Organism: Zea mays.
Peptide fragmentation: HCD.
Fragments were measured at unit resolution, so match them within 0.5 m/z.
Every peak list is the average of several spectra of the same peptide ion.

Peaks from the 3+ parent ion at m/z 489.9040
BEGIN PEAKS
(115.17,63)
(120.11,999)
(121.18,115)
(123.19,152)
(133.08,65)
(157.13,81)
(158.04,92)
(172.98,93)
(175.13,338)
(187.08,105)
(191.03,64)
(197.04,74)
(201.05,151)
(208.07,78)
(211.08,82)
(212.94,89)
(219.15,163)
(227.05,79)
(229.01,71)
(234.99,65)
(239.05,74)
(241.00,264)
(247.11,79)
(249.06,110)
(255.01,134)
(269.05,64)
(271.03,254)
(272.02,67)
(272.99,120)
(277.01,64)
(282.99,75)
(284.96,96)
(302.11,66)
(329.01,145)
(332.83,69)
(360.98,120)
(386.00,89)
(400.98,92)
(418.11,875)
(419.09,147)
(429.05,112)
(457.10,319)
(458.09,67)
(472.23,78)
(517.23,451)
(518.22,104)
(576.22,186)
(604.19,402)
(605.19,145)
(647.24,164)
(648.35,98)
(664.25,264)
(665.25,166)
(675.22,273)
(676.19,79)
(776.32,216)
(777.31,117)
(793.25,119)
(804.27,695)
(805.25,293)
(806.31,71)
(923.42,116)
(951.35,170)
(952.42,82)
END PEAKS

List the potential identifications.
RGDGAFAEFVGADR
Confidence: 99%
Next best: none

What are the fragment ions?
120.11  immonium F
158.04  y1-NH3
175.13  y1
197.04  b2-NH3
229.01  b5++
272.99  y2-NH3
329.01  b3
332.83  y6++
360.98  y3
386.00  b4
418.11  y4
419.09  y4 iso1
457.10  b5
458.09  b5 iso1
517.23  y5
518.22  y5 iso1
576.22  a6
604.19  b6
605.19  b6 iso1
664.25  y6
675.22  b7
676.19  b7 iso1
793.25  y7
804.27  b8
805.25  b8 iso1
951.35  b9
952.42  b9 iso1

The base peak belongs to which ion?
m/z 120.11 is due to immonium F, that is, the immonium ion of phenylalanine.

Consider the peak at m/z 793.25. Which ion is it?
You are looking at y7 at m/z 793.25, which corresponds to the last 7 residues (EFVGADR), charge 1+.